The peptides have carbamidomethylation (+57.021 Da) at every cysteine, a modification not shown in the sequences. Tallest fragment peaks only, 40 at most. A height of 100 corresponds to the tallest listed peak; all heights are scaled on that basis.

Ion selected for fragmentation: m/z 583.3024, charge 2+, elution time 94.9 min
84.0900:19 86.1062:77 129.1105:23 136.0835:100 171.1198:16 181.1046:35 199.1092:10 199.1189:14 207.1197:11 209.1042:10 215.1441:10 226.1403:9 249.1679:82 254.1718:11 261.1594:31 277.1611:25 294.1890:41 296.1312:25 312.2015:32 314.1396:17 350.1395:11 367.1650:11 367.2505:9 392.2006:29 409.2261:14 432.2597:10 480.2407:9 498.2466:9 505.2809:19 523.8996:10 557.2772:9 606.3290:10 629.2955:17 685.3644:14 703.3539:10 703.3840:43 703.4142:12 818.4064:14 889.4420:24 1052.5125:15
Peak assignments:
261.16,y2
392.20,y3
505.28,y4
606.33,y5
703.38,y6
818.41,y7
889.44,y8
1052.51,y9
685.36,y6-18
557.28,internal PTLMN
Peptide matches:
1. IYADPTLMNK, very high, 99%
PTMs: none
Formula: C52H84N12O16S
Calculated monoisotopic mass: 1164.5849 Da
Precursor mass error: +4.6 ppm
Measured neutral mass: 1164.590 Da
Stretches of unproven order: N9-K10

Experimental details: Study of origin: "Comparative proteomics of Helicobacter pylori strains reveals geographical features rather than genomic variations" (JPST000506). Recorded for this sample: organism: Helicobacter pylori. Protease for the digest: trypsin.